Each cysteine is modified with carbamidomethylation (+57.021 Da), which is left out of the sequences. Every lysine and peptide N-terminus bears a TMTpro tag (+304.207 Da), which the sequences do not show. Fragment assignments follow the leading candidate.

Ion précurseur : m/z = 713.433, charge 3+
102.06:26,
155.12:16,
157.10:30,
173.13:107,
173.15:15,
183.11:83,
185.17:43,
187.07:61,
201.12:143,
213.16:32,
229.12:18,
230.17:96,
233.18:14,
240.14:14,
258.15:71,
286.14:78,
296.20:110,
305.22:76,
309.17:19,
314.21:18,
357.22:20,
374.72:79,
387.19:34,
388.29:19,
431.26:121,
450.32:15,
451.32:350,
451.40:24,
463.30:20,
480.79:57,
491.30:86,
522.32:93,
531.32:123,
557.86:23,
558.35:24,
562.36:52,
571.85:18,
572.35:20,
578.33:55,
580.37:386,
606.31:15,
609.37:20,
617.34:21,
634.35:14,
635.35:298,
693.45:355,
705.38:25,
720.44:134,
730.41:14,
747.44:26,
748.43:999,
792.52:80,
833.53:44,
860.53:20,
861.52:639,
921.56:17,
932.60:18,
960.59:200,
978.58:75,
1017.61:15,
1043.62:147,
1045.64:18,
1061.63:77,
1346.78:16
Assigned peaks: 451.32 -> y1, 580.37 -> y2, 693.45 -> y3, 792.52 -> y4, 921.56 -> y5, 978.58 -> y6, 491.30 -> b1, 578.33 -> b2, 635.35 -> b3, 748.43 -> b4, 861.52 -> b5, 960.59 -> b6, 1061.63 -> b7, 1346.78 -> b10, 562.36 -> y2-18, 480.79 -> y6-18^2, 617.34 -> b3-18, 1043.62 -> b7-18, 463.30 -> a1, 720.44 -> a4, 833.53 -> a5, 932.60 -> a6, 157.10 -> int VG, 173.13 -> int VT-28, 183.11 -> int VT-18, 185.17 -> int LV-28, 187.07 -> int GE, 201.12 -> int VT, 213.16 -> int LV, 240.14 -> int SGL-18, 258.15 -> int SGL, 286.14 -> int VGE, 296.20 -> int LVT-18, 314.21 -> int LVT, 387.19 -> int TVGE, 102.06 -> imm. E, 305.22 -> tag ion
Candidate peptides:
  WSGLLVTVGEVLEK - almost certain
Mods: only the fixed ones | Cleavages seen: 13 of 13 | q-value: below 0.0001 | Protein: Protein PRRC1 (Prrc1, Q3UPH1) | Species: Mus musculus | Observed mass: 2137.277 Da | Residues the ladder does not order: none

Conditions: The sample originates from Mus musculus. Recorded for this sample: material: medial prefrontal cortex. The digesting enzyme was trypsin. Spectra were acquired on Orbitrap Fusion Lumos.